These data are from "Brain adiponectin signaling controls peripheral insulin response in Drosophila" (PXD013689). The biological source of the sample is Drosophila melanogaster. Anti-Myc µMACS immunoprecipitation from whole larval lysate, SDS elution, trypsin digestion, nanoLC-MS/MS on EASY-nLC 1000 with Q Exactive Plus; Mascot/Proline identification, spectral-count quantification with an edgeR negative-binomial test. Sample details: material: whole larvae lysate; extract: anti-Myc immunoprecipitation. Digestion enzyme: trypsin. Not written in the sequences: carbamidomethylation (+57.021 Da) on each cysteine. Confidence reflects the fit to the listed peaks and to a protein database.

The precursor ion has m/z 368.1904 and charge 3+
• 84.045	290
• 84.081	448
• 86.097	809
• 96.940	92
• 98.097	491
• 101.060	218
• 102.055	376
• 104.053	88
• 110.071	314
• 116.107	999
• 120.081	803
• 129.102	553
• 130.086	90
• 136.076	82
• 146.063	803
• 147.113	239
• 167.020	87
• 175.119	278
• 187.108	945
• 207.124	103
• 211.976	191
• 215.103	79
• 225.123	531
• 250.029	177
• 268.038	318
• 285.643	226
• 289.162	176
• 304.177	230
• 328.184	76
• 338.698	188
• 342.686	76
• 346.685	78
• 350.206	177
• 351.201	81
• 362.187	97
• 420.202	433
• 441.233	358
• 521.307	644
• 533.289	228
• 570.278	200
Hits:
1. FRHELMNR (99%)
Error: -0.7 ppm
Fragment matches:
E-H2O immonium: 84.045
L/I immonium: 86.097
E immonium: 102.055
M immonium: 104.053
H immonium: 110.071
F immonium: 120.081
y1: 175.119
b4(2+): 285.643
y2: 289.162
b2: 304.177
precursor-H2O(3+): 362.187
y3: 420.202
b3: 441.233
y4: 533.289
b4: 570.278